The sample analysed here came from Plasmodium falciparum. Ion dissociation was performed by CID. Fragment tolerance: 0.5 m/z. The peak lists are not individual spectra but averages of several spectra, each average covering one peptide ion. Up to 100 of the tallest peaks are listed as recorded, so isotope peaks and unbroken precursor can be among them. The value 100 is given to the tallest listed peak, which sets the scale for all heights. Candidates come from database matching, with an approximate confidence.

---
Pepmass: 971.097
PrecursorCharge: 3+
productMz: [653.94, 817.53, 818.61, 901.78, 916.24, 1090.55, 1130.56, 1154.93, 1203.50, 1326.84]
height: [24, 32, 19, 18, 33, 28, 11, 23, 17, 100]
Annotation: [(1326.84, "y23^2"), (817.53, "b7"), (653.94, "y11-H3PO4^2"), (1203.50, "b11-NH3 or y21-H2O^2"), (818.61, "b7 13C")]
Rank 1: MKNNESLTNTSGDDTS(ph)NKKETFQNK
How sure: unlikely
Alternatives: MKNNESLTNTSGDDT(ph)SNKKETFQNK (unlikely); MKNNESLTNTS(ph)GDDTSNKKETFQNK (unlikely); MKNNESLTNTSGDDTSNKKET(ph)FQNK (unlikely)